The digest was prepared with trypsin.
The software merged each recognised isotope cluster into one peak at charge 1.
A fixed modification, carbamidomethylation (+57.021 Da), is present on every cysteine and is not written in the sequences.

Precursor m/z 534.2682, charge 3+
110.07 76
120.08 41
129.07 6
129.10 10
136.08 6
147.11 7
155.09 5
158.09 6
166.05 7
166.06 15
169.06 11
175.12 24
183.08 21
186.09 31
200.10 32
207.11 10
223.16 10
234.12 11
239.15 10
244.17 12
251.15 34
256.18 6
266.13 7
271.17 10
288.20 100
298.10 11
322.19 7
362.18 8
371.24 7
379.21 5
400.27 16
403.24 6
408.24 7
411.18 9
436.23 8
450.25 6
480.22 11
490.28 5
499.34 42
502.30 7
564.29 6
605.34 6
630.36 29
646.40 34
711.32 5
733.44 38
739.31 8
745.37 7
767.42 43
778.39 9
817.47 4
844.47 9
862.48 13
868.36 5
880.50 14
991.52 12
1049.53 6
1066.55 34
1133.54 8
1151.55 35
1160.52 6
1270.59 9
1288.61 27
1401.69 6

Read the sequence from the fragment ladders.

The neutral mass of the precursor (m/z 534.2682, 3+) is 1599.783 Da.

The y series goes from the C-terminus, and its starting value is water plus a proton (19.018):
y1 147.11: +128.09 = K
y2 244.17: +97.06 = P
y3 400.27: +156.10 = R
y4 499.34: +99.07 = V
y5 646.40: +147.06 = F
y6 733.44: +87.04 = S
y7 862.48: +129.04 = E
y8 991.52: +129.04 = E
y9 1151.55: +160.03 = C(+57.02)
y10 1288.61: +137.06 = H
y11 1401.69: +113.08 = L/I
Last y ion to whole peptide (MH+): 199.10 = a mass that would fit A + Q

b ions read from the N-terminal end; the starting point is a proton (1.007):
b2 200.10: +199.09 = a mass that would fit A + Q
b4 450.25: +250.15 = a mass that would fit H + L/I
b6 739.31: +289.06 = a mass that would fit C(+57.02) + E
b7 868.36: +129.05 = E

What the steps support is <gap 199.09>LHCEESFVRPK; they leave the rest open. Any L could be I.

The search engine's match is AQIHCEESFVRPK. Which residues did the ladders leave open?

199.09: AQ, 199.096 by calculation
The peptide's calculated mass is 1599.783 Da.

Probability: 0.99
Fragment assignments: 110.07 = H immonium, 120.08 = F immonium, 129.10 = y1-18, 147.11 = y1, 183.08 = b2-17, 200.10 = b2, 223.16 = internal IH-28, 244.17 = y2, 251.15 = internal IH, 256.18 = internal VR, 298.10 = internal HC, 379.21 = internal QIH, 400.27 = y3, 411.18 = internal IHC, 450.25 = b4, 490.28 = internal SFVR, 499.34 = y4, 646.40 = y5, 711.32 = a6, 733.44 = y6, 739.31 = b6, 844.47 = y7-18, 862.48 = y7, 868.36 = b7, 991.52 = y8, 1133.54 = y9-18, 1151.55 = y9, 1270.59 = y10-18, 1288.61 = y10, 1401.69 = y11